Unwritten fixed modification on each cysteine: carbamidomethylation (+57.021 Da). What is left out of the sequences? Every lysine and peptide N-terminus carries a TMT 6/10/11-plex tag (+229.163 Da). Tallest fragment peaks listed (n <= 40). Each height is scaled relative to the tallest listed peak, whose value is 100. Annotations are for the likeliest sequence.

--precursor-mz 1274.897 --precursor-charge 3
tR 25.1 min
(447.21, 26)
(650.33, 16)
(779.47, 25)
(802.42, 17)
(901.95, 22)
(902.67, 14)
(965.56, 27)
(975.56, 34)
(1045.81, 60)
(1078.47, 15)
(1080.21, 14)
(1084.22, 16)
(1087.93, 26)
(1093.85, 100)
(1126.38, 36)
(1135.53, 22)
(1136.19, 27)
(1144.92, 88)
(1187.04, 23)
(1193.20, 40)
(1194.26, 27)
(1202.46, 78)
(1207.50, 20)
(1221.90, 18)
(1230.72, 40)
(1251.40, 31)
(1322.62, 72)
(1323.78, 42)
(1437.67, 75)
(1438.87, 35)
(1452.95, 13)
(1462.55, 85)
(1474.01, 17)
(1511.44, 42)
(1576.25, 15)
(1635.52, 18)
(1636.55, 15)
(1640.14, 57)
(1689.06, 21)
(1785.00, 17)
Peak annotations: [(447.21, "y4"), (650.33, "b4"), (779.47, "b5"), (802.42, "y7"), (901.95, "y13(2+)"), (965.56, "b7"), (1045.81, "y16(2+)"), (1078.47, "b8"), (1080.21, "y17-H3PO4(2+)"), (1093.85, "b25-H3PO4(3+)"), (1126.38, "b25(3+)"), (1144.92, "y18-H3PO4(2+)"), (1207.50, "b9"), (1251.40, "y19(2+)"), (1322.62, "b10"), (1323.78, "b10 isotope"), (1437.67, "b11"), (1438.87, "b11 isotope"), (1462.55, "b22-H3PO4(2+)"), (1474.01, "y24-H3PO4(2+)"), (1511.44, "b22(2+)"), (1640.14, "b25-H3PO4(2+)"), (1689.06, "b25(2+) or y12"), (1785.00, "y13-H2O")]
Proposed peptides: {"FSGEEGEIEDDES(+79.97)GTENREEKDNIQPTTE": "moderate, 75%", "FSGEEGEIEDDESGT(+79.97)ENREEKDNIQPTTE": "very low, 10%"}
Protein: Thyroid hormone receptor-associated protein 3 (THRAP3, Q9Y2W1)
Protein positions: 927-955
Neutral mass: 3821.669 Da

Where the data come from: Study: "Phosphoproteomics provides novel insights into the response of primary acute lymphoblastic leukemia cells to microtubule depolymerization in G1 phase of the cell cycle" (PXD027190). This sample is of Homo sapiens origin. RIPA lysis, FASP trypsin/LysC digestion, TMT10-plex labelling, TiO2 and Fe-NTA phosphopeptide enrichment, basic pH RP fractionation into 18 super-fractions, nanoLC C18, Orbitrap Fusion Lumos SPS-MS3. Recorded for this sample: strain: ALL-5 primary acute lymphoblastic leukemia cells; material: cells (G1 phase, elutriated); health: acute lymphoblastic leukemia; medium: Iscove's Modified Dulbecco's Medium with supplements; extract: phosphopeptide enriched (TiO2 and Fe-NTA). Enzyme used for proteolysis: trypsin. Instrument used: Orbitrap Fusion Lumos. Low-resolution MS/MS; allow 0.5 m/z on fragment masses.